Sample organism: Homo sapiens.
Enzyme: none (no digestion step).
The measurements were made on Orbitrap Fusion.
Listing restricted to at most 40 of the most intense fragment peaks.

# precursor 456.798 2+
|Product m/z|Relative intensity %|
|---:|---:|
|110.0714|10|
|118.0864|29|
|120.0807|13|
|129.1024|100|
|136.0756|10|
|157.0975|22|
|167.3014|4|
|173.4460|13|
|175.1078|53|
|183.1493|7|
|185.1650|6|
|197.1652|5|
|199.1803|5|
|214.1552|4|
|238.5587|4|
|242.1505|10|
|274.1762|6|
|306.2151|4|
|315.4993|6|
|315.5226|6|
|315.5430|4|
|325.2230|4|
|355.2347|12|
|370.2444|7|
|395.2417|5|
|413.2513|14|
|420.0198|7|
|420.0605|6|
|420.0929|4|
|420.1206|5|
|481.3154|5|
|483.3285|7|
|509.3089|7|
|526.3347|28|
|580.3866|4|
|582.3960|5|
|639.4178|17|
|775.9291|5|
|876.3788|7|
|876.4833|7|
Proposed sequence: GVKQLIVGV [99%]
Modified residues: none; Monoisotopic mass: 911.5804 Da; Explained intensity: 67%; Cleavages seen: 6 of 8; Observed mass: 911.581 Da; Residues the ladder does not order: G1-V2, K3-Q4
What each peak is: 118.0864 is y1; 175.1078 is y2; 274.1762 is y3; 157.0975 is b2; 413.2513 is b4; 526.3347 is b5; 639.4178 is b6; 395.2417 is b4-H2O; 509.3089 is b5-NH3; 129.1024 is a2; 214.1552 is internal QL-CO; 242.1505 is internal QL; 355.2347 is internal QLI; 370.2444 is internal KQL; 483.3285 is internal KQLI